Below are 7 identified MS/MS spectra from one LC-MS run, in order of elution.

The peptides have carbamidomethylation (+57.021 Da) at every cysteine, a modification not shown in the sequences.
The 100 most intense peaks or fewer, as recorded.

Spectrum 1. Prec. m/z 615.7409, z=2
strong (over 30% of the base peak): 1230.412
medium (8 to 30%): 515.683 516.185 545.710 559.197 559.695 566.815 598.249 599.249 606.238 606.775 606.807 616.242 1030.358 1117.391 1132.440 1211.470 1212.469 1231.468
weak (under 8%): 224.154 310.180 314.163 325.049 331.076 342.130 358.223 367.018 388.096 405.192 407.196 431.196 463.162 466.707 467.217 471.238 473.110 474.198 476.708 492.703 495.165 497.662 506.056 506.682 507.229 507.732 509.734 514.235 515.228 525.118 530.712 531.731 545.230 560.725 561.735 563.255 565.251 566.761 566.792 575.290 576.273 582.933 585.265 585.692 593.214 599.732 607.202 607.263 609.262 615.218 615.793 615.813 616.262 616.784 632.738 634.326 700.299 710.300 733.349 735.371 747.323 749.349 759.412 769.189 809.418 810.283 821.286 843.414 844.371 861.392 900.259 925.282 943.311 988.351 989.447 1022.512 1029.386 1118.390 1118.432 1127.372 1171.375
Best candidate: LSSY[Phospho]TECYK (prob. 0.99)
Share of listed intensity explained: 18%
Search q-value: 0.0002
Order taken from the database: T5-C7, Y8-K9
Peak annotations: 310.180 y(2); 700.299 y(5); 943.311 y(6); 1030.358 y(7); 515.683 y(7)++; 1117.391 y(8); 559.197 y(8)++; 463.162 y(6)-H2O++; 506.682 y(7)-H2O++; 566.761 p-H3PO4++; 516.185 y(7)++ 13C; 559.695 y(8)++ 13C; 1118.390 y(8) 13C

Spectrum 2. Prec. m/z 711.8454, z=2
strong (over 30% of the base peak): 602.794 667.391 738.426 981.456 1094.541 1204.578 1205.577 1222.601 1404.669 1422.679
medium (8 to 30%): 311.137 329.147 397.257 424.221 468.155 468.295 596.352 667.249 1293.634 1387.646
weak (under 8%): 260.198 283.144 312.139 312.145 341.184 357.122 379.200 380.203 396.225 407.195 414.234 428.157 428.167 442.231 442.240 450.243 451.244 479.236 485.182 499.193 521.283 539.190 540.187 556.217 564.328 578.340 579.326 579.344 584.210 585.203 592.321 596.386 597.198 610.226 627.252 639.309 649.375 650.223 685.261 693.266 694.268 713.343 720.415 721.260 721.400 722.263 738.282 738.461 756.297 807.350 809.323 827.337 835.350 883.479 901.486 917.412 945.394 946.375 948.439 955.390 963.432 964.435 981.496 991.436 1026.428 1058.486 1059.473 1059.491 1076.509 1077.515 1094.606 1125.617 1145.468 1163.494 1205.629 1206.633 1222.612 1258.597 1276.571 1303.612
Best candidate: EAQLY[Phospho]AAQAHLK (prob. 0.99)
Share of listed intensity explained: 59%
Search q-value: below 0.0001
Order taken from the database: none
Peak annotations: 260.198 y(2); 397.257 y(3); 468.295 y(4); 596.352 y(5); 667.391 y(6); 738.426 y(7); 981.456 y(8); 1094.541 y(9); 1222.601 y(10); 1293.634 y(11); 329.147 b(3); 442.231 b(4); 685.261 b(5); 756.297 b(6); 827.337 b(7); 955.390 b(8); 1026.428 b(9); 1163.494 b(10); 1276.571 b(11); 579.326 y(5)-NH3; 721.400 y(7)-NH3; 311.137 b(3)-H2O; 424.221 b(4)-H2O; 667.249 b(5)-H2O; 738.282 b(6)-H2O; 809.323 b(7)-H2O; 1145.468 b(10)-H2O; 414.234 a(4); 1422.679 p; 357.122 internal LY[Phospho]; 428.157 internal LY[Phospho]A; 485.182 internal QLY[Phospho]; 499.193 internal LY[Phospho]AA; 556.217 internal AQLY[Phospho]; 312.139 b(3)-H2O 13C

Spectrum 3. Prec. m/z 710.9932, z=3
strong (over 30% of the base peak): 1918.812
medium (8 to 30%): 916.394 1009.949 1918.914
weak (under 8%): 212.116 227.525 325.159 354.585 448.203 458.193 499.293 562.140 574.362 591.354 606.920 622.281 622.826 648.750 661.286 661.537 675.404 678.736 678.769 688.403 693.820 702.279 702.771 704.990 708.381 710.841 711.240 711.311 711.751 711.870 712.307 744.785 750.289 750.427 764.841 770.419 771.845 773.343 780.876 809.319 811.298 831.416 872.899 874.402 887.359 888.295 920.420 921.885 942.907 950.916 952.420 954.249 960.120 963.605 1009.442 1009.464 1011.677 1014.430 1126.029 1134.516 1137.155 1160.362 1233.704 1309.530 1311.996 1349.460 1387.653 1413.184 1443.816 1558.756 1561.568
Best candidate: IVSSSDVGHDEY[Phospho]STQSLVK (prob. 0.85)
Share of listed intensity explained: 43%
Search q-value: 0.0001
Order taken from the database: S4-D6, V7-D10, E11-S13, Q15-K19
Peak annotations: 574.362 y(5); 675.404 y(6); 1134.516 y(9); 771.845 y(13)++; 916.394 y(16)++; 1918.812 y(17); 1009.442 y(18)++; 950.916 y(17)-H2O++; 704.990 p-H2O+++

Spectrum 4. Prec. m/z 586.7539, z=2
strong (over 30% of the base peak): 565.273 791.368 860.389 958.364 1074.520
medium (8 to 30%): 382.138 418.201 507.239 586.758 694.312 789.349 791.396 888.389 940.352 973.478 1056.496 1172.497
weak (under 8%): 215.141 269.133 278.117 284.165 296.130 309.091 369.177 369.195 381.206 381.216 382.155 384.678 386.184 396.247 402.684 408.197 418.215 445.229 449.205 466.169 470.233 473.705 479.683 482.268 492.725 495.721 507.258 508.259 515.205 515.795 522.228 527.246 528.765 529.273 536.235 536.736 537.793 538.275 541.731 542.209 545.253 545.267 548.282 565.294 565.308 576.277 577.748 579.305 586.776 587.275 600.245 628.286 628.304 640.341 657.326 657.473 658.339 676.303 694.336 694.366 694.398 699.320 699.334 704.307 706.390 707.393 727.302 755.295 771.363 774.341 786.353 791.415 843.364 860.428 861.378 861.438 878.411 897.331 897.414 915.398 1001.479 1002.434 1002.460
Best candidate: TLS[Phospho]PEFNER (prob. 0.99)
Share of listed intensity explained: 54%
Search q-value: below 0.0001
Order taken from the database: N7-R9
Peak annotations: 418.201 y(3); 565.273 y(4); 694.312 y(5); 791.368 y(6); 958.364 y(7); 479.683 y(7)++; 536.235 y(8)++; 215.141 b(2); 382.138 b(3); 755.295 b(6); 676.303 y(5)-H2O; 774.341 y(6)-NH3; 860.389 y(7)-H3PO4; 940.352 y(7)-H2O; 973.478 y(8)-H3PO4; 284.165 b(3)-H3PO4; 381.216 b(4)-H3PO4; 657.326 b(6)-H3PO4; 771.363 b(7)-H3PO4; 727.302 a(6); 577.748 p-H2O++; 1172.497 p

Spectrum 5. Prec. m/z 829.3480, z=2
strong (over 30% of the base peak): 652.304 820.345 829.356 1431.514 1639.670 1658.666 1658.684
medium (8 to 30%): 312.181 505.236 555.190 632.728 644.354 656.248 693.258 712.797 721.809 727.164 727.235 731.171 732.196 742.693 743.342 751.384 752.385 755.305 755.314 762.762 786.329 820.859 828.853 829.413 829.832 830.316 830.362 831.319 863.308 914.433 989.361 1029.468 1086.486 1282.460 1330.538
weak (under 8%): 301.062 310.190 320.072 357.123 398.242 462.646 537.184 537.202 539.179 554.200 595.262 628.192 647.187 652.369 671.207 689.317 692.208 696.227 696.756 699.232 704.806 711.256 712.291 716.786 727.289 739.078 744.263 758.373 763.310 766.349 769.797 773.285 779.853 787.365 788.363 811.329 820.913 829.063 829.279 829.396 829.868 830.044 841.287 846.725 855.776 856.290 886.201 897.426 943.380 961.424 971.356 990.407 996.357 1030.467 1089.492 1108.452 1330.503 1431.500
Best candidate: QSLY[Phospho]GDYVFDTNR (prob. 0.90) / QS[Phospho]LYGDYVFDTNR (prob. 0.10)
These differ only in where the modification sits.
Share of listed intensity explained: 22%
Order taken from the database: Q1-S2, L3-Y4, D10-R13
Peak annotations (best match): 505.236 y(4); 652.304 y(5); 751.384 y(6); 914.433 y(7); 1029.468 y(8); 1086.486 y(9); 721.809 y(11)++; 744.263 b(6); 897.426 y(7)-NH3; 656.248 y(10)-H2O++; 712.797 y(11)-H2O++; 554.200 b(4)-H2O; 555.190 b(4)-NH3; 727.235 b(6)-NH3; 989.361 b(8)-NH3; 820.345 p-H2O++; 1030.467 y(8) 13C

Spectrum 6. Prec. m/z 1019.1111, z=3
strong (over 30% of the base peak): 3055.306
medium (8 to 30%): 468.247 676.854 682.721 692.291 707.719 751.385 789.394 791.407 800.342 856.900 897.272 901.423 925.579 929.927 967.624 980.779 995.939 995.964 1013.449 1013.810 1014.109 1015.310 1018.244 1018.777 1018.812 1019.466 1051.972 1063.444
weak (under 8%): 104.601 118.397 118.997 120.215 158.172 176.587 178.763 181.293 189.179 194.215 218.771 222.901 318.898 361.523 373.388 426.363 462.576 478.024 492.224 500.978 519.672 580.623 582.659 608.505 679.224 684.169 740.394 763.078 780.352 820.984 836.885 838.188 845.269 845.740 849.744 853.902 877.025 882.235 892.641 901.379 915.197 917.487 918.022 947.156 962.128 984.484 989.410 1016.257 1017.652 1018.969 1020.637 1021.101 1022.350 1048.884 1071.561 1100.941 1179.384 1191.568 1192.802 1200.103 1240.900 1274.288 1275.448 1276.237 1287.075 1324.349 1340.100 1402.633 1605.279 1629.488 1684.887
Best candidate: LLDRNQDETEDTELQGMNEY[Phospho]LSSFK (prob. 0.85)
Share of listed intensity explained: 15%
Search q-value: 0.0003
Order taken from the database: L1-Q6, T9-E13, Q15-N18, E19-L21, S22-K25
Peak annotations: 468.247 y(4); 692.291 y(11)++; 1100.941 y(18)++; 740.394 b(6); 984.484 b(8); 780.352 b(13)++; 836.885 b(14)++; 1051.972 b(18)++; 1013.449 p-NH3+++

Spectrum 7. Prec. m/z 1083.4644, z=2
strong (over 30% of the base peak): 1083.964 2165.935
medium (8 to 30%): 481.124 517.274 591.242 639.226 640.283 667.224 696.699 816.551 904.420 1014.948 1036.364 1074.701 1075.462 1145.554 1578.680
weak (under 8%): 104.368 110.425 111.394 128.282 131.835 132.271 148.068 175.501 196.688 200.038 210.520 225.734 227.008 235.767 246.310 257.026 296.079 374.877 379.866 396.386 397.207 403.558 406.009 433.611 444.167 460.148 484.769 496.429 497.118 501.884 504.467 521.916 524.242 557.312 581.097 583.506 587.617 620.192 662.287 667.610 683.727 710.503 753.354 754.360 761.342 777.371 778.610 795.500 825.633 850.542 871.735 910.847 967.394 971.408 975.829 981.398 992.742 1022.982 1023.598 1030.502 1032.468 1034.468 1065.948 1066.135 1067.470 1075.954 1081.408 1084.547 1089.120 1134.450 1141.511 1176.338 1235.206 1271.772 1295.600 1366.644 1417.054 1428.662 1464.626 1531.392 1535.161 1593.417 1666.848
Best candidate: S[Phospho]PTDWALFTYEGNSNDIR (prob. 0.90)
Share of listed intensity explained: 14%
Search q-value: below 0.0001
Order taken from the database: S1-D4, L7-T9, E11-S14, N15-R18
Peak annotations: 517.274 y(4); 904.420 y(8); 1067.470 y(9); 1428.662 y(12); 481.124 b(4); 667.224 b(5); 640.283 b(6)-H3PO4; 753.354 b(7)-H3PO4; 1464.626 b(13)-H3PO4; 1034.468 p-H3PO4++

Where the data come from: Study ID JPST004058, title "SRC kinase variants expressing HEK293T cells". Sample: Homo sapiens. Sample conditions: strain: HEK293T; material: cell lysate; extract: TiO2 phosphopeptide enrichment. Digest: trypsin.